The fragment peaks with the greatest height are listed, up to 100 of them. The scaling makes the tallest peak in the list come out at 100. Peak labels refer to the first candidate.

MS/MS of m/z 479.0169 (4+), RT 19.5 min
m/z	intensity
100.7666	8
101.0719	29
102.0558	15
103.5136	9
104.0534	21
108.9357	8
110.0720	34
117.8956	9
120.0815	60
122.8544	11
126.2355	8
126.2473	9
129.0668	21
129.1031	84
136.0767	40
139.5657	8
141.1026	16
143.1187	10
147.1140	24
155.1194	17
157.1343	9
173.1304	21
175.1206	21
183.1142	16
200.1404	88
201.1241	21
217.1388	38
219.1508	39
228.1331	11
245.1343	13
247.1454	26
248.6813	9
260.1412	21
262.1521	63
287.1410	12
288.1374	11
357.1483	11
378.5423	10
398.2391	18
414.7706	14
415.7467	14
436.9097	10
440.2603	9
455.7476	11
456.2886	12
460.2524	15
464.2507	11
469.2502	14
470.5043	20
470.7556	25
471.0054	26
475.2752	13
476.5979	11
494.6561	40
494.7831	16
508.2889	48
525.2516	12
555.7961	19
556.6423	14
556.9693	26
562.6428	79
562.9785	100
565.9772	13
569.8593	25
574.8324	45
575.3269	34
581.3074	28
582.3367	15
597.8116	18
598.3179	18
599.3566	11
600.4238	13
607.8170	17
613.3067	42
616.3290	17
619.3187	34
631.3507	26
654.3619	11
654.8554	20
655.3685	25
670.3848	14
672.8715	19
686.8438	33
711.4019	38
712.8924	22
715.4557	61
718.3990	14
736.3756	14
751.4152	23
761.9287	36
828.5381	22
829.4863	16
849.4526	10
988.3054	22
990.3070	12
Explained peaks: 175.1206 (y1); 262.1521 (y2); 619.3187 (y5); 598.3179 (y10++); 654.8554 (y11++); 436.9097 (y11+++); 711.4019 (y12++); 761.9287 (y13++); 508.2889 (y13+++); 562.6428 (y14+++); 228.1331 (b2); 200.1404 (a2); 110.0720 (immonium H); 136.0767 (immonium Y); 562.9785 (y14+++ isotope)
Likeliest peptide: NIYTILRSPHVNKDSR [0.99]
Modified residues: none
Bonds covered: 8 of 15
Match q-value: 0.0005
Species: Acididesulfobacillus acetoxydans
Residues whose order the peaks leave open: N1-I2, R7-V11, N12-D14

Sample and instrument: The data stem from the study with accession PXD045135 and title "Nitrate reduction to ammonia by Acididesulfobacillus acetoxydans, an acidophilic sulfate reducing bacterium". The sample was taken from Acididesulfobacillus acetoxydans. Cells sonicated, proteins reduced, alkylated, captured by protein aggregation capture, trypsin digested, C8 cleanup; nanoLC EASY-nLC1000 C18 50 min gradient, Orbitrap Exploris 480 DDA, MaxQuant LFQ. Recorded for this sample: strain: DSM 29876; material: cells; medium: anoxic basal medium with glycerol and yeast extract; time: mid-exponential phase; treatment: sulfate as electron acceptor (20 mM sulfate). Proteolytic enzyme: trypsin. Spectra were acquired by HCD fragmentation; the instrument was Orbitrap Exploris 480.